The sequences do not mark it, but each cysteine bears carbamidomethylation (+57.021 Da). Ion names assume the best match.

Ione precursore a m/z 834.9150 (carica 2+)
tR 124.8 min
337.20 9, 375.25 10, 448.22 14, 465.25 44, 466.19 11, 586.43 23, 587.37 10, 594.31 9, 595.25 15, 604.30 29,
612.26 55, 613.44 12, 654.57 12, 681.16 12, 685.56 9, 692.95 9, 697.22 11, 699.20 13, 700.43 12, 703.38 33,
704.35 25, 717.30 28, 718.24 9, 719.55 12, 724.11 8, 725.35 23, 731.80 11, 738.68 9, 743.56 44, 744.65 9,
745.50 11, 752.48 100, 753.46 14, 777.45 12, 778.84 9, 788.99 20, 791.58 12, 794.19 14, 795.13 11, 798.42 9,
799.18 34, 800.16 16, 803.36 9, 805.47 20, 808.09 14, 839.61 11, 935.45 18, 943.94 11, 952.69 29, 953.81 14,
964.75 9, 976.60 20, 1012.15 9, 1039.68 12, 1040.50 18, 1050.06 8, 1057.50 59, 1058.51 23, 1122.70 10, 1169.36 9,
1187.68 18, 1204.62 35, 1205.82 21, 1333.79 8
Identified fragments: y3 (337.20) | y4-NH3 (448.22) | y4 (465.25) | y4 isotope (466.19) | y5-H2O (594.31) | y5-NH3 (595.25) | b6 (604.30) | y5 (612.26) | y5 isotope (613.44) | b7-H2O (699.20) | b7 (717.30) | b7 isotope (718.24) | y6 (725.35) | b14-H2O++ (743.56) | b14++ (752.48) | b10-NH3 (1040.50) | b10 (1057.50) | b10 isotope (1058.51) | y10 (1122.70) | b11 (1204.62) | b11 isotope (1205.82)
Candidate sequences:
#1 [Acetyl]-DSSTNGLINLFKNGF: moderate

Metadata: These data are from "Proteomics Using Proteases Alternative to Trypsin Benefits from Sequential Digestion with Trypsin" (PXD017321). Sample: Schizosaccharomyces pombe OY26. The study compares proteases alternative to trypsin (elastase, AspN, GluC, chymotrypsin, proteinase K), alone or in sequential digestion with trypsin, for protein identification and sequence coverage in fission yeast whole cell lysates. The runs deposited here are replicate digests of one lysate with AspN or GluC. The sample: strain: oy26; material: whole cell lysate; extract: in-gel digest with AspN. The protein sample was treated with Asp-N for digestion. Fragmentation: CID; instrument: LTQ Orbitrap Elite. Low-resolution MS/MS; allow 0.5 m/z on fragment masses.